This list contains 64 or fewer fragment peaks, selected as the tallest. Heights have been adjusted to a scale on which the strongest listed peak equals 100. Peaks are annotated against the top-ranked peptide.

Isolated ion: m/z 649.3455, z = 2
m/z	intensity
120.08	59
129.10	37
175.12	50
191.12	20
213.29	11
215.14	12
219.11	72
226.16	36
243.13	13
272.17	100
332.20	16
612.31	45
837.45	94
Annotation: y2+ at 272.17 | y7+ at 837.45 | b2+ at 219.11 | imm(F) at 120.08 | y1+ at 175.12 | y5+ at 612.31 | int. PK at 226.16 | a2+ at 191.12 | b3+ at 332.20 | int. IE at 243.13 | int. IE-CO at 215.14
Peptide: FAIEPKPNEPR (prob. 90%)
Theoretical neutral mass: 1296.6826 Da; Precursor mass error: -4.8 ppm; Matched intensity: 91%; Backbone bonds with an ion: 6 of 10; Order not shown by the fragments: F1-A2, P5-K6, P7-E9

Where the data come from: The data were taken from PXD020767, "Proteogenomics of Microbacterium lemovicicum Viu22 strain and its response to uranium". The sample analysed here came from Microbacterium sp. LEw-1055. Sample details: strain: Viu22. Cleavage enzyme: trypsin. Which instrument? Q Exactive HF.